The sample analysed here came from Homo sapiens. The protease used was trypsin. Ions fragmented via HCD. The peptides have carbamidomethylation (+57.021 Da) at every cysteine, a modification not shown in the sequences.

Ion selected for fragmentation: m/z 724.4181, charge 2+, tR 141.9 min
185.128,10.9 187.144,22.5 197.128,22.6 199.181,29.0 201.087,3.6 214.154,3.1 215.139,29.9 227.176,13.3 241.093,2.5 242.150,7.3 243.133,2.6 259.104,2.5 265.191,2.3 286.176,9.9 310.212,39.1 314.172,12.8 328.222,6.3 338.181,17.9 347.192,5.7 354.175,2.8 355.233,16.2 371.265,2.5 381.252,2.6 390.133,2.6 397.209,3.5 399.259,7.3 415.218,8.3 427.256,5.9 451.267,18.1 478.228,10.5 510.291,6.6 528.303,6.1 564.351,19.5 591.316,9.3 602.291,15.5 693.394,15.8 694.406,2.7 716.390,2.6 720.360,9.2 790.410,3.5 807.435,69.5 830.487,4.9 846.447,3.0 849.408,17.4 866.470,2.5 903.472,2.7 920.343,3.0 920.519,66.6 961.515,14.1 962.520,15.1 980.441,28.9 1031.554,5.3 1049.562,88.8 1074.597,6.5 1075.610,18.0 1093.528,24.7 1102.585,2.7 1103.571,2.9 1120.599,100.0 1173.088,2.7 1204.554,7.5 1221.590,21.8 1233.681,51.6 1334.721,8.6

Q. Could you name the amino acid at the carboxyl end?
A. It is arginine (R).

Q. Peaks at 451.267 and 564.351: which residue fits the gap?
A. The peaks are 113.084 apart, matching leucine or isoleucine (L/I) with residue mass 113.084.

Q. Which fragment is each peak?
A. 185.128: int LA | 187.144: a2 | 197.128: b2-H2O | 199.181: int IL-CO | 201.087: int AE | 215.139: b2 | 227.176: int IL | 243.133: int EL | 286.176: int TLA | 310.212: b3-H2O | 314.172: int LAE | 328.222: b3 | 338.181: y2 | 371.265: a4 | 381.252: b4-H2O | 399.259: b4 | 415.218: int TLAE | 427.256: int LAEL | 451.267: y3 | 510.291: b5-H2O | 528.303: b5 | 564.351: y4 | 693.394: y5 | 790.410: y6-NH3 | 807.435: y6 | 920.519: y7 | 1031.554: y8-H2O | 1049.562: y8 | 1102.585: y9-H2O | 1103.571: y9-NH3 | 1120.599: y9 | 1233.681: y10 | 1334.721: y11

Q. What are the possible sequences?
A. {"LTLAELNQ[+0.9840]ILYR": "very high, 98%"}

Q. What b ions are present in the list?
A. b2, b3, b4 and b5.

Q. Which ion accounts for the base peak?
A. m/z 1120.599 corresponds to y9, i.e. the last 9 residues (AELNQILYR), charge 1+.

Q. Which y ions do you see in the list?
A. y2, y3, y4, y5, y6, y7, y8, y9, y10 and y11.